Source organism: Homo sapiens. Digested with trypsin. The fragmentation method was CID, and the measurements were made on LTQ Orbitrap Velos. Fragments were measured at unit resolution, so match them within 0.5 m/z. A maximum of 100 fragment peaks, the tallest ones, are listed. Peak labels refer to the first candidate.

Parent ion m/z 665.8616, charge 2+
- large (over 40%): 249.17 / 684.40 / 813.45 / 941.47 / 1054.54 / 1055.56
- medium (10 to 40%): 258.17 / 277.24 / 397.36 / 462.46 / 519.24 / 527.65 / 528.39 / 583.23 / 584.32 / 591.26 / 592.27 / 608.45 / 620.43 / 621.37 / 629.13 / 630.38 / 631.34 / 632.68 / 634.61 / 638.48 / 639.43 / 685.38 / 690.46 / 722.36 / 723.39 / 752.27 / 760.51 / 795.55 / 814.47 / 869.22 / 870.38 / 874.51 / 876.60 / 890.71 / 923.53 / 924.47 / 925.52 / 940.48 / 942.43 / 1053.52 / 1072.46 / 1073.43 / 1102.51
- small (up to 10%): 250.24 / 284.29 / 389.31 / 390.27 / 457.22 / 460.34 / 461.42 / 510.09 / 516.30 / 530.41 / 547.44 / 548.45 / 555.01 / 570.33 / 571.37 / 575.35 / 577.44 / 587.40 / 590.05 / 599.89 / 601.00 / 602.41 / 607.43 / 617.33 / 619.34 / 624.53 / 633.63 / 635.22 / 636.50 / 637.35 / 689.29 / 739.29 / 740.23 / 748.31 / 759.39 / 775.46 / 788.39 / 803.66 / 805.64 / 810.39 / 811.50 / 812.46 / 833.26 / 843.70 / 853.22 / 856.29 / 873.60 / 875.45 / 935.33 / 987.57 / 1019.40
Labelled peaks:
284.29,y2
397.36,y3
583.23,y4
684.40,y5
813.45,y6
941.47,y7
1054.54,y8
277.24,b2
390.27,b3
748.31,b6
924.47,y7-NH3
249.17,a2
619.34,a5
584.32,y4+i
685.38,y5+i
814.47,y6+i
925.52,y7-NH3+i
942.43,y7+i
1055.56,y8+i
Shortlist: {"YLLQETWLEK[+8.0142]": 0.99}
Formula: C57[13C]6H95N11[15N]2O18
Theoretical neutral mass: 1329.7060 Da
Explained intensity: 43%
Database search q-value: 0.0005
Taxon: Homo sapiens
Precursor neutral mass: 1329.709 Da
Residues the ladder does not order: Y1-L2, E9-K10